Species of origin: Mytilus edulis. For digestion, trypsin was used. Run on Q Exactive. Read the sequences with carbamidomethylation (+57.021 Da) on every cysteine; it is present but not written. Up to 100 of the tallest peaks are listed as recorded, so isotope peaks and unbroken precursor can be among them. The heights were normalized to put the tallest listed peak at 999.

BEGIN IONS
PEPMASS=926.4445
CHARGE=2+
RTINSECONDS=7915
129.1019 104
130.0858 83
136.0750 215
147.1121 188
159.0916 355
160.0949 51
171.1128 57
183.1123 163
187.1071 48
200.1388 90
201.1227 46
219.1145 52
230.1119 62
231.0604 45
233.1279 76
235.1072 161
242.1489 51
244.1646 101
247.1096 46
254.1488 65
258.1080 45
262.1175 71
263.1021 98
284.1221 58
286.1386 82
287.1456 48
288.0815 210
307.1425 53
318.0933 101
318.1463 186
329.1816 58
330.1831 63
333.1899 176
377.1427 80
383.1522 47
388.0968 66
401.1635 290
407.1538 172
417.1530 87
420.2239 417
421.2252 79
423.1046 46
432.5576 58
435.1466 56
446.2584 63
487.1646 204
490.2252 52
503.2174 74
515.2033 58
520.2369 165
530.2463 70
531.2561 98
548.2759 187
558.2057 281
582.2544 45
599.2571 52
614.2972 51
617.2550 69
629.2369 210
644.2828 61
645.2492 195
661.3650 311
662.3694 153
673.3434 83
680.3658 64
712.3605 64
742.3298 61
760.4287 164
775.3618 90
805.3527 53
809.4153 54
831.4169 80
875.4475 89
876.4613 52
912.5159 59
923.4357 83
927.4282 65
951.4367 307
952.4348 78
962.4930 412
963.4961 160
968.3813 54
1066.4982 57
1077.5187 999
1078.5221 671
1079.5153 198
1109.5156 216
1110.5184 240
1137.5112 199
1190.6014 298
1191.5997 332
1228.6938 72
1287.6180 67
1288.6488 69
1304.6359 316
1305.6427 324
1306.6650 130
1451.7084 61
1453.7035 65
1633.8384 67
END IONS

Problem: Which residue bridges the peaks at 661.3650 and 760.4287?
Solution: The gap amounts to 99.0637; the matching residue is valine (V) at residue mass 99.0684.

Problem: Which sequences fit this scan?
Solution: IGDDFNIDSDVLQSWK, probability 99%

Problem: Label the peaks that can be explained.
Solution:
* 147.1121 = y1
* 333.1899 = y2
* 420.2239 = y3
* 548.2759 = y4
* 661.3650 = y5
* 760.4287 = y6
* 875.4475 = y7
* 962.4930 = y8
* 1077.5187 = y9
* 1190.6014 = y10
* 1304.6359 = y11
* 1451.7084 = y12
* 171.1128 = b2
* 286.1386 = b3
* 401.1635 = b4
* 775.3618 = b7
* 129.1019 = y1-H2O
* 130.0858 = y1-NH3
* 531.2561 = y4-NH3
* 530.2463 = y9-H2O++
* 1287.6180 = y11-NH3
* 383.1522 = b4-H2O
* 645.2492 = b6-NH3
* 231.0604 = int(DD)
* 235.1072 = int(DF-CO)
* 242.1489 = int(LQ)
* 262.1175 = int(FN)
* 263.1021 = int(DF)
* 288.0815 = int(GDD)
* 318.0933 = int(DSD)
* 329.1816 = int(LQS)
* 377.1427 = int(DFN)
* 435.1466 = int(GDDF)
* 490.2252 = int(DFNI)
* 159.0916 = imm. W
* 160.0949 = imm. W 13C
* 421.2252 = y3 13C
* 662.3694 = y5 13C
* 963.4961 = y8 13C
* 1078.5221 = y9 13C
* 1191.5997 = y10 13C
* 1305.6427 = y11 13C

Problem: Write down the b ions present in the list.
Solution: b2, b3, b4 and b7.

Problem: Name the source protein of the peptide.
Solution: IPT/TIG domain-containing protein (MEDL_17794, A0A8S3R8J3), residues 1248 to 1263 (shared; other genes: 1).

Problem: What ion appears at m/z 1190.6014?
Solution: That peak, m/z 1190.6014, is y10: the last 10 residues (IDSDVLQSWK), charge 1+.

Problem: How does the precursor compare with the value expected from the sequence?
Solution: Theoretical m/z 926.4416; mass error +3.1 ppm.